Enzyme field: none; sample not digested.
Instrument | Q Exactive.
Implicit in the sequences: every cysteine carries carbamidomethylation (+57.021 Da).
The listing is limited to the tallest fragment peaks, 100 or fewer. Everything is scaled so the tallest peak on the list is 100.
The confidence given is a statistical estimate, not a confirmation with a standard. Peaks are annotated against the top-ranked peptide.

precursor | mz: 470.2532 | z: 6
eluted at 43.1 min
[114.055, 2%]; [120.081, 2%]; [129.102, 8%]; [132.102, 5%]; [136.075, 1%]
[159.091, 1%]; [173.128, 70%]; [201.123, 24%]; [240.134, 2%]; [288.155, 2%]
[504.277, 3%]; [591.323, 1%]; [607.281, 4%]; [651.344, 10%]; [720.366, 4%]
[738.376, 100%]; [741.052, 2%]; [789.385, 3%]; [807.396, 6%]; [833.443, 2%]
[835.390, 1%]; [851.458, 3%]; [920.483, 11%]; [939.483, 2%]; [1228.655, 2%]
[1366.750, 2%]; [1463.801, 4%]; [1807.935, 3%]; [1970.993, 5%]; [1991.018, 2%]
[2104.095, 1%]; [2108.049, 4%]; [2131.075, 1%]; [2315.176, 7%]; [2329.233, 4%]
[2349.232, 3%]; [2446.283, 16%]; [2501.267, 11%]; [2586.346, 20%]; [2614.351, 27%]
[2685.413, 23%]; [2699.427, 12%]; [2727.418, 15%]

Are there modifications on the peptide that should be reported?
Yes. To report: acetylation on the N-terminus.

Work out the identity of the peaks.
* 1807.935 = y15
* 2108.049 = y17
* 741.052 = y18+++
* 2349.232 = y19
* 2446.283 = y20
* 114.055 = b1
* 1970.993 = b16
* 720.366 = b18+++
* 2315.176 = b19
* 2501.267 = b20
* 2614.351 = b21
* 2727.418 = b22
* 651.344 = y11-H2O++
* 2685.413 = y22-H2O
* 2586.346 = a21
* 2699.427 = a22
* 120.081 = Imm-F
* 136.075 = Imm-Y
* 159.091 = Imm-W

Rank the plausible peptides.
(+42.01)-AEKPKLHYFNARGRMESTRWLLA
Reliability: very strong
Could also be: -

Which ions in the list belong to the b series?
b1, b16, b18, b19, b20, b21 and b22.

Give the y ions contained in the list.
y15, y17, y18, y19 and y20.

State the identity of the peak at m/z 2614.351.
The m/z 2614.351 peak is b21, meaning the first 21 residues (AEKPKLHYFNARGRMESTRWL), charge 1+.

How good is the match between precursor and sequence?
That is an error of +1.8 ppm, since the calculated m/z is 470.2523.